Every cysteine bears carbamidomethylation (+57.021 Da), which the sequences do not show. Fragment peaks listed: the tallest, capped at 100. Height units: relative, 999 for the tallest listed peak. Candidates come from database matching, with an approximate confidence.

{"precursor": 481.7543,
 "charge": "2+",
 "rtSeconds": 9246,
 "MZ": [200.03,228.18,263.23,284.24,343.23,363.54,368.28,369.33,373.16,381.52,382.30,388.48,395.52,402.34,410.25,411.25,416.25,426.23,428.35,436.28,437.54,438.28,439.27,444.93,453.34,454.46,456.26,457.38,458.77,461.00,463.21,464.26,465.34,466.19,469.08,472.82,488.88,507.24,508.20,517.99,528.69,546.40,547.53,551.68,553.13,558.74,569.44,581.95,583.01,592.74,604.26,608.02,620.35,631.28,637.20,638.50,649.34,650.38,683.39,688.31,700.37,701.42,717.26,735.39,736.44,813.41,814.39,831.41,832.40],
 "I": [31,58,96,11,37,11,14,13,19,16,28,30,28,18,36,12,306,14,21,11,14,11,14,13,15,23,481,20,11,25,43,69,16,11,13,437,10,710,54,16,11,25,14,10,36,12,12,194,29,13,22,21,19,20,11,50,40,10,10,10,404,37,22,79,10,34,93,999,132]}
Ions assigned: 263.23 = y_2, 410.25 = y_3, 507.24 = y_4, 735.39 = y_6, 228.18 = b_2, 343.23 = b_3, 456.26 = b_4, 700.37 = b_6, 831.41 = b_7, 813.41 = b_7-18, 814.39 = b_7-17, 428.35 = a_4, 472.82 = p-18^2+, 411.25 = y_3 isotope, 457.38 = b_4 isotope, 508.20 = y_4 isotope, 701.42 = b_6 isotope, 736.44 = y_6 isotope, 832.40 = b_7 isotope
Peptide: NLDLPFML
Reliability: confident, 99%
Mods: none | Precursor error: -0.3 ppm | Measured neutral mass: 961.494 Da | Order not fixed by the main ion series: N1-L2

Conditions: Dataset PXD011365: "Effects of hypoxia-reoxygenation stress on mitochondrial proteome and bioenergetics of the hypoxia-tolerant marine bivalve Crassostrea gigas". Sample from Magallana gigas. Recorded for this sample: material: gill mitochondria; extract: phosphoprotein-enriched mitochondrial proteins. Protein cleavage by trypsin. For these spectra the fragmentation method was CID. Low-resolution MS/MS; allow 0.5 m/z on fragment masses.